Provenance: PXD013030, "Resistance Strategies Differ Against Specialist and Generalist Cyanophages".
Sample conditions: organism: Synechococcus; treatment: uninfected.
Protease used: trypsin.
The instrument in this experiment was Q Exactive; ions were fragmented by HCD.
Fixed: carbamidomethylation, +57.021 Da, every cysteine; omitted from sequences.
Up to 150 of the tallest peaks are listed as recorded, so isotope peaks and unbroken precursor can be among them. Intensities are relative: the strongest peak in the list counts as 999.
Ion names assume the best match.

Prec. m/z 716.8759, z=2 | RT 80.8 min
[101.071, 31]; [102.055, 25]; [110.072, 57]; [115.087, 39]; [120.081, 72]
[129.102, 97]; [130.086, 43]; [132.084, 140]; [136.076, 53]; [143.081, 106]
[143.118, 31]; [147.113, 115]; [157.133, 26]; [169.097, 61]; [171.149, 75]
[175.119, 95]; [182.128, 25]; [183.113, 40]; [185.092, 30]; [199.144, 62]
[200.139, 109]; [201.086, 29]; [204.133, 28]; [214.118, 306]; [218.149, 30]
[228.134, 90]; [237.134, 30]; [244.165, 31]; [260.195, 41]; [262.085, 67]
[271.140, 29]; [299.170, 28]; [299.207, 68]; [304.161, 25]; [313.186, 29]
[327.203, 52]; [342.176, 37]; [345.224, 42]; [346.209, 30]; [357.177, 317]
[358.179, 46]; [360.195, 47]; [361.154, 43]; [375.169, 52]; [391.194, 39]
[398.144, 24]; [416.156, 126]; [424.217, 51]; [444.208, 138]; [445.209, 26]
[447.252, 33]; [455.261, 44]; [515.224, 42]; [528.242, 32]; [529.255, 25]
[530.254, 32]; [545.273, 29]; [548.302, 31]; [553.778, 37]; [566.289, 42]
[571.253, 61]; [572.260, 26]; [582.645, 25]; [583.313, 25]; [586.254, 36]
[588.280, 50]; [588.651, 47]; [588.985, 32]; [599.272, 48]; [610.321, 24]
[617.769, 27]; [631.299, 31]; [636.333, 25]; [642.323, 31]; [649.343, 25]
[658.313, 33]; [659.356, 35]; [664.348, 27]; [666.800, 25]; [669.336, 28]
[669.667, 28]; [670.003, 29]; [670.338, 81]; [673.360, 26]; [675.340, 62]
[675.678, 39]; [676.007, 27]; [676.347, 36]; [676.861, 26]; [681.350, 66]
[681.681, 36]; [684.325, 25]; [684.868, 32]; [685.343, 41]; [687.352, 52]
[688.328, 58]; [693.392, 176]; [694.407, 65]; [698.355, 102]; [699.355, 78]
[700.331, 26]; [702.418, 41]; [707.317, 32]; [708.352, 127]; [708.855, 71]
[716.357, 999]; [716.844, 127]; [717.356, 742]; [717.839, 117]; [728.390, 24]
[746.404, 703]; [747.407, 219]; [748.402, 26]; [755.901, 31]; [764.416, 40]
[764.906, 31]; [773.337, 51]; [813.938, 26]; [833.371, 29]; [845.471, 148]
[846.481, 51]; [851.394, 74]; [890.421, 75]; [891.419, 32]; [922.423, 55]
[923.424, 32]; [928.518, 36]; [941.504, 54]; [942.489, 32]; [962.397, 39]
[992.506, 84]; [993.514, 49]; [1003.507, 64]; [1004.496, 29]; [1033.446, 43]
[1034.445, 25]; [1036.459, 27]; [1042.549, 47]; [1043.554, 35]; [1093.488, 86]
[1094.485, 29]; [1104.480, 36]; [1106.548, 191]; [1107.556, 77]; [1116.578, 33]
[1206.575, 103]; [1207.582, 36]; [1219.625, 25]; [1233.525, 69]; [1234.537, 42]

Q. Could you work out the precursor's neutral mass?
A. 1431.737 Da = 2 × (m/z − 1.00728).

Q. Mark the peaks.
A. a2+ at 115.087; y1-H2O+ at 129.102; y1-NH3+ at 130.086; b2+ at 143.081; y1+ at 147.113; y2-H2O+ at 200.139; b3+ at 214.118; y2+ at 218.149; internal ALN at 299.170; a4+ at 299.207; b4+ at 327.203; y4+ at 346.209; internal NM[Oxidation]V at 361.154; internal LNM[Oxidation] at 375.169; b5-NH3+ at 424.217; internal M[Oxidation]VPT at 445.209; y5+ at 447.252; y6+ at 548.302; y11++ at 553.778; b6-NH3+ at 571.253; b6-NH3+ M+1 at 572.260; b6+ at 588.280; y12++ at 610.321; y7+ at 649.343; a7+ at 659.356; b7-H2O+ at 669.336; y14++ at 681.350; b7+ at 687.352; y8-H2O+ at 728.390; y8+ at 746.404; y8+ M+1 at 747.407; y9+ at 845.471; y9+ M+1 at 846.481; y10+ at 992.506; y10+ M+1 at 993.514; y11-CH4SO+ at 1042.549; y11-CH4SO+ M+1 at 1043.554; y11+ at 1106.548; y11+ M+1 at 1107.556; y12+ at 1219.625

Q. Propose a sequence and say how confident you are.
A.
* AAALNM[Oxidation]VPTTTGAAK (99%)

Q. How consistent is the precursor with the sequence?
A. The theoretical m/z is 716.8769, which gives an error of -1.3 ppm.

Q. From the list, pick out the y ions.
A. y1, y2, y4, y5, y6, y7, y8, y9, y10, y11, y12 and y14.

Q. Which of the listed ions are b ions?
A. b2, b3, b4, b6 and b7.

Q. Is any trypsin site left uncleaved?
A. Missed sites: 0.